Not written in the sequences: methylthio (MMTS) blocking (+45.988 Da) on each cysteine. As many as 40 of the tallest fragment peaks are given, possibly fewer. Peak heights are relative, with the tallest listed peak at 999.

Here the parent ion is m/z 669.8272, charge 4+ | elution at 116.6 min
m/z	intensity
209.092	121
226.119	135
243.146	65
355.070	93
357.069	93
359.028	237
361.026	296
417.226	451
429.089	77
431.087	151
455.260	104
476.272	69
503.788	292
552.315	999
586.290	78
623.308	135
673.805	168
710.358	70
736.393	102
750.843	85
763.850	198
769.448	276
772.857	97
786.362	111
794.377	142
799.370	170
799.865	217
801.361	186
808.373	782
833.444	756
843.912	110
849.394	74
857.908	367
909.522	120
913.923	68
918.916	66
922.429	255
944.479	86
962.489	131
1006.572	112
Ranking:
- NKPQQNLQEDLPTAVEPLM(ox)EVTK, carrying a calcium ion in place of two protons (+37.947 Da) at an undetermined site	40%
Measured neutral mass: 2675.280 Da
Explained peaks: y4 at 476.272, y5 +M(ox) at 623.308, y6 +L at 736.393, y7 +P at 833.444, y7 2+ at 417.226, y8 +E at 962.489, b2 +NK at 243.146, b6 at 710.358, b11 2+ at 673.805, b13 2+ +PT at 772.857, b14 2+ +A at 808.373, b15 2+ +V at 857.908, b16 2+ +E at 922.429, y7-CH4SO at 769.448, y8-H2O at 944.479, y16-NH3 2+ at 918.916, b2-NH3 at 226.119, b13-H2O 2+ at 763.850, b14-H2O 2+ at 799.370, b14-NH3 2+ at 799.865, b15-NH3 2+ at 849.394, b16-NH3 2+ at 913.923, PLM(ox)EV internal at 586.290

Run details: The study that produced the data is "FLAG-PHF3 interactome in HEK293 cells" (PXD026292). Source organism: Homo sapiens. Sample conditions: strain: HEK293T; material: cells (anti-FLAG immunoprecipitate); time: 48 h after transfection. The peptides come from proteins digested with trypsin. Acquisition details: instrument Q Exactive, fragmentation HCD.